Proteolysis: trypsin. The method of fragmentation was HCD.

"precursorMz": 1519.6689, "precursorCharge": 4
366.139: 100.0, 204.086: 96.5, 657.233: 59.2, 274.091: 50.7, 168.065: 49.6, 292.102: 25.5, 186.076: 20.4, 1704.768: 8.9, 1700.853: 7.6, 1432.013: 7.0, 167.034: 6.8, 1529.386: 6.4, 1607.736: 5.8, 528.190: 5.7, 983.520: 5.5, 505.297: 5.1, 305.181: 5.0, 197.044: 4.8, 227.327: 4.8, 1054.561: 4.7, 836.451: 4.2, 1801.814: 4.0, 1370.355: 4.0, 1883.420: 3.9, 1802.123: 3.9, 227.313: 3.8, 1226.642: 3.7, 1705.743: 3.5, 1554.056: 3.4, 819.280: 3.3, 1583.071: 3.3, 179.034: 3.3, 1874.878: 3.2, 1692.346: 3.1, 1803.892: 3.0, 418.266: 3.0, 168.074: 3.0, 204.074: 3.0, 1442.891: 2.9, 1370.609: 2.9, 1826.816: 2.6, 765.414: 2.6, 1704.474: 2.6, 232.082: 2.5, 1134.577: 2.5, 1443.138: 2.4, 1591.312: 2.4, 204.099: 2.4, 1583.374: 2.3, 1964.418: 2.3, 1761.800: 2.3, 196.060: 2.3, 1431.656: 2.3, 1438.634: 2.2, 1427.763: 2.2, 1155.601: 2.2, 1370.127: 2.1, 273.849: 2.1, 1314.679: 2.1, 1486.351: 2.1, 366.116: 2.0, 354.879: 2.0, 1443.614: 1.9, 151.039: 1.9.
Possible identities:
1) QLAHQSNSTNIFFSPVSIATAFAM[+15.9949]LSLGTK plus an N-glycan near 2878 Da; its composition is open	0.90
Matched peaks: 305.181 -> y(3); 418.266 -> y(4); 505.297 -> y(5); 765.414 -> y(7); 836.451 -> y(8); 983.520 -> y(9); 1054.561 -> y(10); 1155.601 -> y(11); 1226.642 -> y(12); 168.065 -> ox HexNAc-2H2O; 186.076 -> ox HexNAc-H2O; 204.086 -> ox HexNAc; 274.091 -> ox NeuAc-H2O; 292.102 -> ox NeuAc; 366.139 -> ox HexHexNAc; 528.190 -> ox Hex2HexNAc; 657.233 -> ox HexHexNAcNeuAc; 1700.853 -> Y1²⁺; 1883.420 -> Y3²⁺; 1964.418 -> Y4²⁺